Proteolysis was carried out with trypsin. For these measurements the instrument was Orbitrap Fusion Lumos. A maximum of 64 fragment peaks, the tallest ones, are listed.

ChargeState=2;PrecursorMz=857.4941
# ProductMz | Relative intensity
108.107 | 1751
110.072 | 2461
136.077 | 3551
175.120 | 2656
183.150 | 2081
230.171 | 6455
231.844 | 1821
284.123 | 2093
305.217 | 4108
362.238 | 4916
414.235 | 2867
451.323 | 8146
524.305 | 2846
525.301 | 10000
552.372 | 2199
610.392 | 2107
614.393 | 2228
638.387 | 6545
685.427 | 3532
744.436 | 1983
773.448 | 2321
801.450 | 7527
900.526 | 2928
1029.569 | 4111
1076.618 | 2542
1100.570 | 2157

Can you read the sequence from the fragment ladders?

Taking the precursor at m/z 857.4941 with its charge of 2+, we get a neutral mass of 1712.974 Da.

We read the y series from the C-terminus, starting from water plus a proton (19.018):
y1 451.323: +432.305 = K(+304.21)
y2 614.393: +163.070 = Y
y3 685.427: +71.034 = A
y(n) 1076.618: +391.191 = unidentified residues
Last y -> MH+ (whole peptide): 637.36 = a mass that would fit F + W, after taking off the terminal +304.21

The b-ion series, read from the N-terminus, with a start of 1.007 (one proton):
b1 362.238: +361.231 = G with the terminal +304.21
b2 525.301: +163.063 = Y
b3 638.387: +113.086 = L/I
b4 801.450: +163.063 = Y
b5 900.526: +99.076 = V
b6 1029.569: +129.043 = E
Subtract the last b ion from the whole peptide (MH+, less water): 666.40 = unidentified residues

Result: (tmtpro)-GYIYVEAYK(tmtpro), 1712.963 Da (calculated). Caveat: nothing in these steps tells L from I.

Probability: 99%
Labelled peaks: 451.323 is y1 | 614.393 is y2 | 685.427 is y3 | 1076.618 is y6 | 362.238 is b1 | 525.301 is b2 | 638.387 is b3 | 801.450 is b4 | 900.526 is b5 | 1029.569 is b6 | 610.392 is a3 | 136.077 is Y immonium | 305.217 is cleaved tag